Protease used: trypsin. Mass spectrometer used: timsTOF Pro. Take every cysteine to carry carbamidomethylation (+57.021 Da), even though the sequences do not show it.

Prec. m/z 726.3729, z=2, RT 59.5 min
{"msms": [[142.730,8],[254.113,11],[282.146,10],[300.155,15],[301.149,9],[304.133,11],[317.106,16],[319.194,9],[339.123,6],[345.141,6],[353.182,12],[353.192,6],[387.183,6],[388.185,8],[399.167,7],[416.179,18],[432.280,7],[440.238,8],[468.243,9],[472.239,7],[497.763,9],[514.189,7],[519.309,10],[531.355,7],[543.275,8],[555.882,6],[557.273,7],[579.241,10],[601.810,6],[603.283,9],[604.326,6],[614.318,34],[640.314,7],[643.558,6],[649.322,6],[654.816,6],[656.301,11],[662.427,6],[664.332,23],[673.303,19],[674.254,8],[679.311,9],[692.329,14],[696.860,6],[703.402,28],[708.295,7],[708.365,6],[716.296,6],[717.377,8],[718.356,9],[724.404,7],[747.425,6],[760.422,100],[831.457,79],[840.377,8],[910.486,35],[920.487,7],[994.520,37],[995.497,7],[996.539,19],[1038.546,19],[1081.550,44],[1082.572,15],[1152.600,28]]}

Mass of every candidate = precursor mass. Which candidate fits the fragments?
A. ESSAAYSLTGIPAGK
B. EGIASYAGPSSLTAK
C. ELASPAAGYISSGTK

(B)
For the b and y ions, the match counts are 0 for A, 12 for B and 0 for C.

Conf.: 99%
Labelled peaks: 282.146 -> b3-H2O; 300.155 -> b3; 319.194 -> y3; 353.182 -> b4-H2O; 432.280 -> y4; 497.763 -> y10 2+; 519.309 -> y5; 603.283 -> b6-H2O; 664.332 -> a7; 692.329 -> b7; 703.402 -> y7; 717.377 -> p-H2O 2+; 760.422 -> y8; 831.457 -> y9; 994.520 -> y10; 1081.550 -> y11; 1152.600 -> y12